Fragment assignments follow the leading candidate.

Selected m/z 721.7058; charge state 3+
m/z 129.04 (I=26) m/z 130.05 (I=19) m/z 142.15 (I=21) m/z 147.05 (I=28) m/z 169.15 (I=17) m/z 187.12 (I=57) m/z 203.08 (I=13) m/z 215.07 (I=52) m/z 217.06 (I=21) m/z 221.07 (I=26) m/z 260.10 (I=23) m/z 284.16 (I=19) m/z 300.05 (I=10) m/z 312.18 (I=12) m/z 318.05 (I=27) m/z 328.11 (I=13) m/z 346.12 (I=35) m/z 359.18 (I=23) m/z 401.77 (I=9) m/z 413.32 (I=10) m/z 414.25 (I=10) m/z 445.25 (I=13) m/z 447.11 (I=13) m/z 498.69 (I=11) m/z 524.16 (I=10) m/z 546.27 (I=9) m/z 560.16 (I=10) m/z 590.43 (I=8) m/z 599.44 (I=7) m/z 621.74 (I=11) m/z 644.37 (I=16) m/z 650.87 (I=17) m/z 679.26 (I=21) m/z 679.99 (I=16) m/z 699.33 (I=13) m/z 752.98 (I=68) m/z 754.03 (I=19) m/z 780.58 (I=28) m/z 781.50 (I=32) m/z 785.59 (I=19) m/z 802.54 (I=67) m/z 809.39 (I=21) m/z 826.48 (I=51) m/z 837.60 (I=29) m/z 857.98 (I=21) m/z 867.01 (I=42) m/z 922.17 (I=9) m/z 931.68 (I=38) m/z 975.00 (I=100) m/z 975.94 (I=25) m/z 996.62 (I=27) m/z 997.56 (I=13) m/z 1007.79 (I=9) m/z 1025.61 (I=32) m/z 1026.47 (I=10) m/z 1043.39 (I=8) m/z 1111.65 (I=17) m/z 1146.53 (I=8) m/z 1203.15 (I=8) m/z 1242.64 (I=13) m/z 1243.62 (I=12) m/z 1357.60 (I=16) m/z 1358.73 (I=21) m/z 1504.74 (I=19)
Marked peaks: 147.05 y1 +K | 260.10 y2 +L | 359.18 y3 +V | 826.48 y7 | 996.62 y9 +GI | 498.69 y9++ | 1111.65 y10 +D | 1242.64 y11 +M | 621.74 y11++ | 1357.60 y12 +D | 679.26 y12++ | 1504.74 y13 +F | 752.98 y13++ | 802.54 y14++ +V | 867.01 y15++ +E | 931.68 y16++ +E | 975.00 y17++ +S | 1025.61 y18++ +T | 215.07 b2 +LT | 560.16 b5 +SEE | 129.04 y1-H2O | 809.39 y7-NH3 | 857.98 y15-H2O++ | 284.16 b3-H2O | 187.12 a2 | 997.56 y9 isotope | 1243.62 y11 isotope
Best candidate: LTSEEVFDMDGIPRVDVLK [99%]
PTMs: none | Theoretical neutral mass: 2162.0929 Da | Intensity explained: 59% | Protein's organism: Mus musculus

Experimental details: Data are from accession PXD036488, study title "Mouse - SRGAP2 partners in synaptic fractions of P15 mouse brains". Source species: Mus musculus. The sample: strain: Swiss; material: brain synaptic membrane fraction; time: postnatal day 15; extract: co-immunoprecipitation, on-bead tryptic digest. Digestion enzyme: trypsin. MS instrument: Orbitrap Fusion | fragmentation: HCD. Low-resolution MS/MS; allow 0.5 m/z on fragment masses.